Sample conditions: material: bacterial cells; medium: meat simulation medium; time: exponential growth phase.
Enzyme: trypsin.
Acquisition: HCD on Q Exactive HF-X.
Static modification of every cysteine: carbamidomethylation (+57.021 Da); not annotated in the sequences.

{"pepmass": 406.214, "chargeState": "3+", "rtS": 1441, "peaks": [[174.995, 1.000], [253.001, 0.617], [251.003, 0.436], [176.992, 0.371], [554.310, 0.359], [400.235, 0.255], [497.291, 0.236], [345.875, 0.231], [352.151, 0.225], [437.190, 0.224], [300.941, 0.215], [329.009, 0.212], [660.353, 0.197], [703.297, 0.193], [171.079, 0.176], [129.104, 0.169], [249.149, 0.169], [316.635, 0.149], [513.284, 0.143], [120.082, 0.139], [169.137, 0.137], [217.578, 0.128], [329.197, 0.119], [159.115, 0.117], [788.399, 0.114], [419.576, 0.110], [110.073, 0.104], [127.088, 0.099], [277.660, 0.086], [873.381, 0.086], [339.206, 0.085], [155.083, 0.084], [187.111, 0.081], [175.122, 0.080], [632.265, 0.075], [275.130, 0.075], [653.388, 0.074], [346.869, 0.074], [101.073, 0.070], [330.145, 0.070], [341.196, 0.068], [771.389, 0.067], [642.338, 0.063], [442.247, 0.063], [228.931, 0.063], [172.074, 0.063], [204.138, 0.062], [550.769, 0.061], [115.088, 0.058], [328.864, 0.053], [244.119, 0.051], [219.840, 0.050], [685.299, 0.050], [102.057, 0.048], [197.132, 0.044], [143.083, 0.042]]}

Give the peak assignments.
* 204.138 = y2 +GK
* 341.196 = y3 +H
* 442.247 = y4 +T
* 513.284 = y5 +A
* 660.353 = y6 +F
* 788.399 = y7 +Q
* 187.111 = b2 +VS
* 129.104 = y1-H2O
* 642.338 = y6-H2O
* 771.389 = y7-NH3
* 550.769 = y11-NH3(2+)
* 159.115 = a2
* 101.073 = imm. Q
* 110.073 = imm. H
* 120.082 = imm. F

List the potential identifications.
VSGNAQFATHGK
Match confidence: secure

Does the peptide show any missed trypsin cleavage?
There are none.

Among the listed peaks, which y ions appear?
y2, y3, y4, y5, y6 and y7.

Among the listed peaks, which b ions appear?
b2.